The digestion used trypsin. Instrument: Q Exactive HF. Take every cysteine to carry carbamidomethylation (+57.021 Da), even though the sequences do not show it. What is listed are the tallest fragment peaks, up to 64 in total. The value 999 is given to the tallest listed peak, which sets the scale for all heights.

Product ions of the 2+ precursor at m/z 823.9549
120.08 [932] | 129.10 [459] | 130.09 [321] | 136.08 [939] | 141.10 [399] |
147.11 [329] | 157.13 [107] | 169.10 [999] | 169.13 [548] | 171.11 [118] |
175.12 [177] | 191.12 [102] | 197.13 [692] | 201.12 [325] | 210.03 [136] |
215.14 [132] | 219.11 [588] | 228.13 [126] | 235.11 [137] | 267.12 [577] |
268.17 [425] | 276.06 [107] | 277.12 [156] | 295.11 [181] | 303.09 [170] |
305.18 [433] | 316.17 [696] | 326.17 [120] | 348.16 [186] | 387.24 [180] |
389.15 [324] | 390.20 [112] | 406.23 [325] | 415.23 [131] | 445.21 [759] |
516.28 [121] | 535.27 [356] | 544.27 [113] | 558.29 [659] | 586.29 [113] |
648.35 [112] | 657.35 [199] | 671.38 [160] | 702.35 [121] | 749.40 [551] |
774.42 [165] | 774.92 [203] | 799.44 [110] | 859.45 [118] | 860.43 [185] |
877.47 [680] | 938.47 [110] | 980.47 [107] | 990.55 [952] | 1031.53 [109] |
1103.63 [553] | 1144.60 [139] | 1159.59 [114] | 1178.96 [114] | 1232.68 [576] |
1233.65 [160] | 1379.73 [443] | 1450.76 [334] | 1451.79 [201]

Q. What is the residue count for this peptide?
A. It has 15 residues.

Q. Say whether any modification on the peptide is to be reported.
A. None.

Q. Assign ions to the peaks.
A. 169.10 (internal-PA), 990.55 (y9), 120.08 (imm(F)), 445.21 (internal-PAFE), 316.17 (internal-PAF), 197.13 (b2), 877.47 (y8), 558.29 (internal-PAFEL), 219.11 (internal-AF), 1232.68 (y11), 1103.63 (y10), 749.40 (y7), 169.13 (a2), 129.10 (y1-H2O), 1379.73 (y12), 305.18 (y3), 268.17 (b3), 141.10 (internal-PA-CO), 535.27 (y5), 1450.76 (y13), 147.11 (y1), 406.23 (y4), 201.12 (y2-NH3), 130.09 (y1-NH3), 774.92 (y14++ isotope), 657.35 (b6), 348.16 (internal-AFE), 860.43 (y8-NH3), 387.24 (a4), 774.42 (y14++), 671.38 (internal-PAFELI), 277.12 (internal-FE), 215.14 (internal-TI), 415.23 (b4), 516.28 (a5), 859.45 (y8-H2O), 544.27 (b5), 648.35 (y6), 390.20 (internal-FEL), 191.12 (internal-AF-CO)

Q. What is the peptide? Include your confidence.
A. VPAFELIQTIETSAK
Confidence: very strong, 99%